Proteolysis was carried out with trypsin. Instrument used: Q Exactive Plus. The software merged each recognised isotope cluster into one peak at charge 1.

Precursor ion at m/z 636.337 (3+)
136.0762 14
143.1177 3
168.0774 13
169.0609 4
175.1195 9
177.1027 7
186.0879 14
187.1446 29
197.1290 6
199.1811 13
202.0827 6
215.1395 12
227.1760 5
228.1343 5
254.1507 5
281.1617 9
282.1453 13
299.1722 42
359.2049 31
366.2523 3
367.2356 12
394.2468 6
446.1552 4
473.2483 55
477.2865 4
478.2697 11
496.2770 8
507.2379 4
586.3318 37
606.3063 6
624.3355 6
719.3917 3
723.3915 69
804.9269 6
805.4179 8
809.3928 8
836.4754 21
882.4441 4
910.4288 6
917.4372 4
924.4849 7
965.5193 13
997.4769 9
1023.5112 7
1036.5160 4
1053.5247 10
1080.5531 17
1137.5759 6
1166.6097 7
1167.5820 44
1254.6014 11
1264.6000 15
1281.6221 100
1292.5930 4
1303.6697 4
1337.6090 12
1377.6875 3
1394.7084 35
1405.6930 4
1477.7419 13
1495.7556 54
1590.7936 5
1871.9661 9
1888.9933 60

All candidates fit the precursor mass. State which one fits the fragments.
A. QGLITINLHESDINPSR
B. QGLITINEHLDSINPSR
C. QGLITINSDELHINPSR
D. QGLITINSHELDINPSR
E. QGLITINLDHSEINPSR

C. Counting the matched b and y ions gives 12 for A, 11 for B, 15 for C, 12 for D and 11 for E.

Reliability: 99%
Peak identities: {"y1": 175.1195, "y3": 359.2049, "y4": 473.2483, "y5": 586.3318, "y6": 723.3915, "y7": 836.4754, "y8": 965.5193, "y9": 1080.5531, "y10": 1167.5820, "y11": 1281.6221, "y12": 1394.7084, "y13": 1495.7556, "y14^2+": 804.9269, "b2": 186.0879, "b3": 299.1722, "y11-17": 1264.6000, "y12-17": 1377.6875, "y13-18": 1477.7419, "b2-18": 168.0774, "b2-17": 169.0609, "b3-18": 281.1617, "b3-17": 282.1453, "b4-18": 394.2468, "b5-17": 496.2770, "b9-18": 924.4849, "b10-18": 1053.5247, "b11-18": 1166.6097, "b12-18": 1303.6697, "internal-IT-28": 187.1446, "internal-IT-18": 197.1290, "internal-LI-28": 199.1811, "internal-NS": 202.0827, "internal-IT": 215.1395, "internal-LI": 227.1760, "internal-IN": 228.1343, "internal-NSDE": 446.1552, "y14^2+ isotope": 805.4179}